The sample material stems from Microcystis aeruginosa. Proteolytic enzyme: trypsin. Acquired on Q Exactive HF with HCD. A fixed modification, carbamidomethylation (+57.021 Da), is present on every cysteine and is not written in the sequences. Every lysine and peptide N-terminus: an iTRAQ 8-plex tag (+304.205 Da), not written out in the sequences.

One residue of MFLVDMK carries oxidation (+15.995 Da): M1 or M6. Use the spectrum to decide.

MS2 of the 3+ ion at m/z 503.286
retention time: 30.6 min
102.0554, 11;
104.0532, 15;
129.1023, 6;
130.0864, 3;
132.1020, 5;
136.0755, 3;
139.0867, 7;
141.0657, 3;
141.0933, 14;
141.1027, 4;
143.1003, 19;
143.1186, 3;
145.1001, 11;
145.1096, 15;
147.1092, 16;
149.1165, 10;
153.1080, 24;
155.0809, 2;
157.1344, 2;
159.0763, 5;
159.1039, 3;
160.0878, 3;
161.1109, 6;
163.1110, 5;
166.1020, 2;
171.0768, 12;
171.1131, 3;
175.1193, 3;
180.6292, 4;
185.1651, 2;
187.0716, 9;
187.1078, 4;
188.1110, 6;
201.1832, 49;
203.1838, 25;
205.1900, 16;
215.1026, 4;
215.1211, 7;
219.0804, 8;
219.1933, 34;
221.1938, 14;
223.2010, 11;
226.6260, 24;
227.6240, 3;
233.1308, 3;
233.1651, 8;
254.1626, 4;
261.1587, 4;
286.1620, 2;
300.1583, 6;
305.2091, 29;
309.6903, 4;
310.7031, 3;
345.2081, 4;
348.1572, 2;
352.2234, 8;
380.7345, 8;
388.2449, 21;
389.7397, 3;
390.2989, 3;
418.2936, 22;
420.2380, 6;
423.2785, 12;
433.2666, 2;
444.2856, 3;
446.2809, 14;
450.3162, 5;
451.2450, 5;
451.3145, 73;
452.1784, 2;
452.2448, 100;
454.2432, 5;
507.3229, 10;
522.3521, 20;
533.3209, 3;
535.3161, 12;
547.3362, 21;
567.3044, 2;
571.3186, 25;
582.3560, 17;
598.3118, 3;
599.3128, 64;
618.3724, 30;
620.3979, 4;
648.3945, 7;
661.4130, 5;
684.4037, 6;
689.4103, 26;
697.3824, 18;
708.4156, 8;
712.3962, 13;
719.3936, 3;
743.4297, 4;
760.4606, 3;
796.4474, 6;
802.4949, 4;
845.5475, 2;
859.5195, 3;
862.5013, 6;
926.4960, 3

Looking at b1 at 452.2448, b2 at 599.3128 and y3 at 697.3824, the match is with M1, not with M6. Modification site M1, peptide M[Oxidation]FLVDMK.

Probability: 0.99
Fragment matches:
ion	m/z
b1	452.2448
y1	451.3145
b2	599.3128
whole tag	305.2091
a2	571.3186
y3	697.3824
y2	582.3560
Imm-M	104.0532
b3	712.3962
b2-CH4SO	535.3161
b3-CH4SO	648.3945
a3	684.4037
y4	796.4474
b5	926.4960